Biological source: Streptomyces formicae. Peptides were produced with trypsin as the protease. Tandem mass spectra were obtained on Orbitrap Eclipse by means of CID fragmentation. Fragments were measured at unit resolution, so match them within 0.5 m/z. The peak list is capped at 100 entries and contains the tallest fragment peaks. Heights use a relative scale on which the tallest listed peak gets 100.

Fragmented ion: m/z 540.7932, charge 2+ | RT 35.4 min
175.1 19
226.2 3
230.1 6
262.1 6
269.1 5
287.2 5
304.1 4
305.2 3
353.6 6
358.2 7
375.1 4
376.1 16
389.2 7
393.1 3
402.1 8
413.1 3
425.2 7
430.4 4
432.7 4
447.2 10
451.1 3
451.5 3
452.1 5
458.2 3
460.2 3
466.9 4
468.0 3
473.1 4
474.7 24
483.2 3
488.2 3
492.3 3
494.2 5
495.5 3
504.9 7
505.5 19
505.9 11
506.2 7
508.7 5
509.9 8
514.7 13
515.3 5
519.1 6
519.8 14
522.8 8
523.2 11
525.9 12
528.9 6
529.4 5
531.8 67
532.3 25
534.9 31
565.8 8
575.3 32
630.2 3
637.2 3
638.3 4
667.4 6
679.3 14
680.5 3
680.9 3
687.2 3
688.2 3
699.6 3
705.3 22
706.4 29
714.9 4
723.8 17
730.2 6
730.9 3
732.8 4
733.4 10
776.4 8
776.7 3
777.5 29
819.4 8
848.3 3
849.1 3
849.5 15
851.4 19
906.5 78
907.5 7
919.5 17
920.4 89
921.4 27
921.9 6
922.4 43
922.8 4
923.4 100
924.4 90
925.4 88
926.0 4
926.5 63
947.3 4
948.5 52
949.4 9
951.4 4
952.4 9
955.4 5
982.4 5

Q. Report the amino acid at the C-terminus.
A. The residue is arginine (R).

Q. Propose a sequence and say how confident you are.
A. [TMTpro]-AAQMAER
Estimated confidence: 99%
Not ruled out: none close

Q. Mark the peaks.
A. y1 175.1, y2 304.1, y3-NH3 358.2, b1 376.1, b2 447.2, y4-H2O 488.2, y4 506.2, parent-H2O^2+ 531.8, b3 575.3, y6 705.3, b4 706.4, b5 777.5, b6 906.5, b6 isotope 907.5